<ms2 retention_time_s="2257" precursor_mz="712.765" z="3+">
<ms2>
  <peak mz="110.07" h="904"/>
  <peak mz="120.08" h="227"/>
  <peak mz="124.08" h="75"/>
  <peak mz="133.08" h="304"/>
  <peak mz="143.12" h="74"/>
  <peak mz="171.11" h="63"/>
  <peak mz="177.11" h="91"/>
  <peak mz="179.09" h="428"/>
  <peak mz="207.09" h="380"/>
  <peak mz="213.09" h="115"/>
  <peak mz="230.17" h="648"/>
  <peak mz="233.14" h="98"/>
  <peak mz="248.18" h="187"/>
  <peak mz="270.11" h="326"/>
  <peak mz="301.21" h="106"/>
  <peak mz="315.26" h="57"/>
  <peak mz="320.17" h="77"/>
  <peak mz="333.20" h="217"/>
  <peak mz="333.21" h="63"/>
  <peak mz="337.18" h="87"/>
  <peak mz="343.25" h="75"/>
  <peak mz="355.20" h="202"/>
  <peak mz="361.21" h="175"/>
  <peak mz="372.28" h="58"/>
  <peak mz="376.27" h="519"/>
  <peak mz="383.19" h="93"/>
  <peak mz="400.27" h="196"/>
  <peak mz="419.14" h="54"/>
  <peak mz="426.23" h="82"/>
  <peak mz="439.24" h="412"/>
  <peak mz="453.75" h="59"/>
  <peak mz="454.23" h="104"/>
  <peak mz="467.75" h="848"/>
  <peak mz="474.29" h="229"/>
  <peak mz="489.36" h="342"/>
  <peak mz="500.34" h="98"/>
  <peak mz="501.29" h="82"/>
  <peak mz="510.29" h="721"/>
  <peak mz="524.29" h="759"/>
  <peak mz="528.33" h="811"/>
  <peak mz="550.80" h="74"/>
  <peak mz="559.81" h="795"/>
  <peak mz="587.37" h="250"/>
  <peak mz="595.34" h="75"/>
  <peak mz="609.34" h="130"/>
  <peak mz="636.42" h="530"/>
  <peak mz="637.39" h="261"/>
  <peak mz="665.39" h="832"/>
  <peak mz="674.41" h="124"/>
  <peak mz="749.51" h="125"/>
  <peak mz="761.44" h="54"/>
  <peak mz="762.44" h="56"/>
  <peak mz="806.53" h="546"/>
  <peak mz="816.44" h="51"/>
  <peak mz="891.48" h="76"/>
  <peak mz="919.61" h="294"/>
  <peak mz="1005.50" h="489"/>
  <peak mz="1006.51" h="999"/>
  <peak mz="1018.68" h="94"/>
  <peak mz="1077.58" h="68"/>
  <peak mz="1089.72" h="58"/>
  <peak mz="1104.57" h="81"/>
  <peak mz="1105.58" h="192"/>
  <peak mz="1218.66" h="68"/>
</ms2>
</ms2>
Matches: {"[+229.1629]-AVQHPDGLAVLGIFLK[+229.1629]": 0.99}
Mods: a TMT 6/10/11-plex tag on the N-terminus and a TMT 6/10/11-plex tag on K16 | Molecular formula: C95[13C]8H168N22[15N]2O24 | Explained intensity: 64% | Cleavages seen: 15 of 15 | Measured neutral mass: 2135.273 Da
Fragment assignments: 110.07: imm(H), 120.08: imm(F), 143.12: int(GL-CO), 171.11: int(GL), 213.09: int(PD), 230.17: tag ion, 270.11: int(PDG), 301.21: b1, 333.20: b4++, 372.28: a2, 376.27: y1, 383.19: int(PDGL), 400.27: b2, 439.24: b6++, 454.23: int(PDGLA), 467.75: b7++, 489.36: y2, 500.34: a3, 524.29: b8++, 528.33: b3, 550.80: b9-H2O++, 559.81: b9++, 609.34: b10++, 636.42: y3, 637.39: a4, 665.39: b4, 749.51: y4, 762.44: b5, 806.53: y5, 919.61: y6, 1018.68: y7, 1089.72: y8

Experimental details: Proteins were proteolysed with trypsin. Precursors were fragmented using HCD.